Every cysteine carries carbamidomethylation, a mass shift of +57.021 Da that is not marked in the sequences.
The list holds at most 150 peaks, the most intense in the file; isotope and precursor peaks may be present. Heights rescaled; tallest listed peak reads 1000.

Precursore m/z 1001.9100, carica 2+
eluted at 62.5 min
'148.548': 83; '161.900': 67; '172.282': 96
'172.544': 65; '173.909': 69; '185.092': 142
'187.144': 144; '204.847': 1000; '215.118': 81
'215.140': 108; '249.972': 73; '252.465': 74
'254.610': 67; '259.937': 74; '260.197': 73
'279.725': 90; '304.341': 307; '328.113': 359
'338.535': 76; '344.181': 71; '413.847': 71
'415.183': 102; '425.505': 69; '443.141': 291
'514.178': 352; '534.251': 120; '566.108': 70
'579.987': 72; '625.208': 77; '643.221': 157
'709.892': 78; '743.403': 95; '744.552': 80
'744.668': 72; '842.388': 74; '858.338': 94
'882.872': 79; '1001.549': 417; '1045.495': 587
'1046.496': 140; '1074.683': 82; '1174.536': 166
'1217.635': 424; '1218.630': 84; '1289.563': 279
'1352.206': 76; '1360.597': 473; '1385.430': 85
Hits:
* (+26.02)-DADDAEADEPEWVTEER 0.90
Modifications: an acetaldehyde adduct on the N-terminus
Precursor mass error: -1.1 ppm
Explained intensity: 40%
Bond coverage: 8 of 16
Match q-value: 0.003
Annotated peaks: 185.092 [a2], 328.113 [b3], 443.141 [b4], 514.178 [b5], 534.251 [y4], 625.208 [b6-H2O], 643.221 [b6], 1045.495 [y8], 1046.496 [y8 isotope], 1174.536 [y9], 1289.563 [y10], 1360.597 [y11]

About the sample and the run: Digested with trypsin. Which instrument? Q Exactive.